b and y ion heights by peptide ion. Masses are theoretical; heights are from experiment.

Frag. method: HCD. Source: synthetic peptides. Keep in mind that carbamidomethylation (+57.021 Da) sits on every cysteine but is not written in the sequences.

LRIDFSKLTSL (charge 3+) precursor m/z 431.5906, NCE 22
[
132.102 62% y1;
219.134 19% y2;
249.655 8% b4++;
270.192 5% b2;
323.190 3% b5++;
366.706 6% b6++;
383.277 4% b3;
398.234 3% y7++;
487.295 5% b8++;
498.303 26% b4;
537.819 27% b9++;
561.361 11% y5;
581.335 100% b10++;
590.340 4% y10++;
645.372 19% b5;
648.393 22% y6;
732.404 14% b6
]

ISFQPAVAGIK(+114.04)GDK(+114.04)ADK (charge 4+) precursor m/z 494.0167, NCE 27
[
147.113 10% y1;
201.123 11% b2;
262.140 8% y2;
333.177 7% y3;
348.192 3% b3;
387.207 2% y9+++;
410.886 4% y10+++;
443.909 4% y11+++;
476.250 74% b4;
495.254 44% y7++;
499.939 9% y13+++;
551.796 19% y8++;
571.309 5% b15+++;
573.303 25% b5;
575.315 13% y4;
580.307 59% y9++;
615.826 100% y10++;
644.340 38% b6;
665.360 67% y11++;
690.342 7% y5;
700.878 9% y12++;
743.409 10% b7;
747.363 52% y6;
749.405 56% y13++;
989.501 27% y7;
1159.607 6% y9
]

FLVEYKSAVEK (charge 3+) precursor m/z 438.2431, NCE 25
[
147.113 5% y1;
261.160 15% b2;
276.155 3% y2;
360.228 1% b3;
375.224 1% y3;
412.729 15% y7++;
446.261 2% y4;
477.251 10% y8++;
526.785 100% y9++;
533.293 11% y5;
583.327 39% y10++;
661.388 6% y6;
824.451 15% y7;
953.494 8% y8
]

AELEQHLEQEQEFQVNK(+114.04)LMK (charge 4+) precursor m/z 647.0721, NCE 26
[
147.113 21% y1;
201.087 79% b2;
278.153 16% y2;
391.237 11% y3;
561.310 18% y8++;
604.283 13% b10++;
668.312 10% b11++;
732.834 16% b12++;
747.418 59% y5;
758.039 20% y17+++;
795.734 100% y18+++;
838.748 10% y19+++;
846.487 48% y6;
939.475 10% y14++;
950.458 10% b8;
974.545 38% y7;
1121.614 21% y8;
1136.555 9% y17++;
1250.656 9% y9
]

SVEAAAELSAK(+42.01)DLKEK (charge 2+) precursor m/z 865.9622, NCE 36
[
147.113 10% y1;
187.108 100% b2;
276.155 19% y2;
316.150 71% b3;
387.187 47% b4;
404.250 30% y3;
458.225 23% b5;
517.334 42% y4;
529.262 5% b6;
632.361 30% y5;
637.354 4% y11++;
658.304 9% b7;
672.872 8% y12++;
708.391 3% y13++;
802.467 32% y6;
873.504 33% y7;
960.536 97% y8;
1073.620 59% y9;
1202.663 46% y10;
1273.700 67% y11;
1344.737 37% y12;
1415.774 20% y13;
1544.817 9% y14
]

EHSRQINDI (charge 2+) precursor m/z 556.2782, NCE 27
[
132.102 8% y1;
247.129 31% y2;
267.109 60% b2;
319.654 4% b5++;
354.141 4% b3;
361.172 19% y3;
376.196 13% b6++;
433.217 29% b7++;
490.731 100% b8++;
491.757 35% y8++;
510.242 4% b4;
638.300 10% b5;
751.385 33% b6;
758.416 10% y6;
845.448 90% y7;
865.427 19% b7;
980.454 17% b8
]

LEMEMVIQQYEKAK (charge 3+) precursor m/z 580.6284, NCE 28
[
147.113 2% y1;
218.150 3% y2;
243.134 32% b2;
346.245 4% y3;
374.174 2% b3;
447.738 1% y7++;
475.287 2% y4;
504.280 5% y8++;
553.814 5% y9++;
619.334 16% y10++;
634.258 2% b5;
638.351 5% y5;
683.855 19% y11++;
733.326 5% b6;
749.376 100% y12++;
766.409 8% y6;
813.897 34% y13++;
894.468 11% y7;
1007.552 13% y8;
1106.620 4% y9;
1237.661 3% y10
]

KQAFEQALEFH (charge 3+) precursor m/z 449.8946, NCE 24
[
110.071 18% Imm-H;
156.077 100% y1;
273.140 20% y4++;
302.658 15% b5++;
303.145 42% y2;
308.658 4% y5++;
328.198 19% b3;
366.687 24% b6++;
402.206 15% b7++;
432.188 55% y3;
475.266 35% b4;
545.272 87% y4;
546.261 21% y9++;
604.309 41% b5;
616.309 77% y5;
732.367 40% b6;
744.367 8% y6;
803.405 35% b7
]

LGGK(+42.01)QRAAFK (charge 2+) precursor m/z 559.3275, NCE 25
[
147.113 65% y1;
228.134 14% b3;
294.181 47% y2;
365.218 15% y3;
377.222 4% b7++;
398.240 7% b4;
412.741 17% b8++;
436.255 4% y4;
474.275 63% y8++;
486.275 19% b9++;
502.785 88% y9++;
592.357 8% y5;
720.415 21% y6;
753.437 7% b7;
824.474 64% b8;
947.542 8% y8;
971.542 100% b9;
1004.564 8% y9
]

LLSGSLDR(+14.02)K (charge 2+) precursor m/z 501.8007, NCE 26
[
147.113 3% y1;
227.175 30% b2;
314.207 5% b3;
317.230 6% y2;
345.201 3% y6++;
388.717 47% y7++;
432.257 2% y3;
445.259 25% y8++;
458.261 1% b5;
545.341 4% y4;
632.373 6% y5;
686.372 2% b7;
689.394 15% y6;
776.426 100% y7;
889.510 7% y8
]

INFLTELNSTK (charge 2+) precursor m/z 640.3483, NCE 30
[
147.113 3% y1;
228.134 78% b2;
248.160 2% y2;
335.193 8% y3;
375.203 37% b3;
449.235 15% y4;
488.287 1% b4;
562.320 17% y5;
691.362 22% y6;
792.410 100% y7;
905.494 55% y8;
1052.562 64% y9;
1166.605 17% y10
]

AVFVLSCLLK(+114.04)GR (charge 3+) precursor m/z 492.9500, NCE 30
[
171.113 53% b2;
175.119 5% y1;
232.140 45% y2;
294.185 6% y4++;
318.181 23% b3;
417.250 10% b4;
430.742 21% y6++;
474.278 88% y3;
530.334 5% b5;
530.800 49% y8++;
580.334 13% y9++;
587.362 88% y4;
653.869 20% y10++;
700.446 52% y5;
860.477 45% y6;
947.509 100% y7;
1060.593 68% y8;
1159.662 2% y9
]

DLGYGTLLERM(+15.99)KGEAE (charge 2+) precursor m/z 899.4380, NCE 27
[
148.060 6% y1;
219.098 19% y2;
229.118 38% b2;
286.140 83% b3;
348.140 2% y3;
405.162 10% y4;
449.203 15% b4;
483.221 1% y8++;
506.225 10% b5;
533.257 19% y5;
596.306 7% y10++;
607.272 19% b6;
646.829 9% y11++;
675.340 41% y12++;
680.292 6% y6;
697.361 13% b12++;
720.356 17% b7;
725.872 20% b13++;
756.872 32% y13++;
785.383 96% y14++;
790.393 100% b14++;
825.911 56% b15++;
833.440 15% b8;
836.393 30% y7;
841.925 91% y15++;
962.483 5% b9;
965.436 26% y8;
1078.520 24% y9;
1118.584 9% b10;
1191.604 12% y10;
1265.620 4% b11;
1292.651 6% y11;
1349.673 11% y12
]

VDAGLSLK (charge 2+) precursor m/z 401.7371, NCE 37
[
147.113 88% y1;
215.103 65% b2;
260.197 63% y2;
286.140 3% b3;
347.229 100% y3;
460.313 15% y4;
517.334 34% y5;
588.372 53% y6;
703.398 46% y7
]